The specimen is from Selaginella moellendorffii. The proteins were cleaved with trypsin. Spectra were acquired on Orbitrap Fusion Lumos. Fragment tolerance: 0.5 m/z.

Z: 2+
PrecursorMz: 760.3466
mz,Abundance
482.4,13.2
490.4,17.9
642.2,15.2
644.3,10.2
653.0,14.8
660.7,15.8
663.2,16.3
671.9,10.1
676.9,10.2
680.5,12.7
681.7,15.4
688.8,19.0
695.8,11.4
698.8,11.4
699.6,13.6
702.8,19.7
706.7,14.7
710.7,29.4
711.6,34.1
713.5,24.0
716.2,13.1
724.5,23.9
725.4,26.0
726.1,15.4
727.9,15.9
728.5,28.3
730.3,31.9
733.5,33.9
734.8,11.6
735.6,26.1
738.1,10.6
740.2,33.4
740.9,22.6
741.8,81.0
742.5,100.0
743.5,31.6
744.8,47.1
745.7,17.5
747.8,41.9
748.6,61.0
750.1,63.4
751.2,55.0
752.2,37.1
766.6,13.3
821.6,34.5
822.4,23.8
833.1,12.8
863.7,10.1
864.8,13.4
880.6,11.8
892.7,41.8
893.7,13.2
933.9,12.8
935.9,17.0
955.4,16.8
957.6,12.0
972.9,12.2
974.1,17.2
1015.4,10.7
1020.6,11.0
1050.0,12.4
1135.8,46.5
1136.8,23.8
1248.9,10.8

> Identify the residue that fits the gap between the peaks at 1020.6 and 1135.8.
The two peaks differ by 115.2; this matches aspartate (D), residue mass 115.0.

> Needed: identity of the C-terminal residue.
R = arginine.

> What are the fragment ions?
490.4 y4; 706.7 y6; 821.6 y7; 892.7 y8; 1020.6 y9; 1135.8 y10; 1248.9 y11; 660.7 y12^2; 699.6 b7; 482.4 b5-18; 893.7 y8 iso1; 1136.8 y10 iso1

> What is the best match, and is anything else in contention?
EAAIDQADESDLSR
Probability: 0.99

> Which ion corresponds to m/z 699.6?
The peak at m/z 699.6 belongs to b7, i.e. the first 7 residues (EAAIDQA), charge 1+.

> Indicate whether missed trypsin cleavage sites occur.
It has none.

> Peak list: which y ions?
y4, y6, y7, y8, y9, y10, y11 and y12.

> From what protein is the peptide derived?
Uncharacterized protein (SELMODRAFT_125104, D8SU80), residues 183 to 196.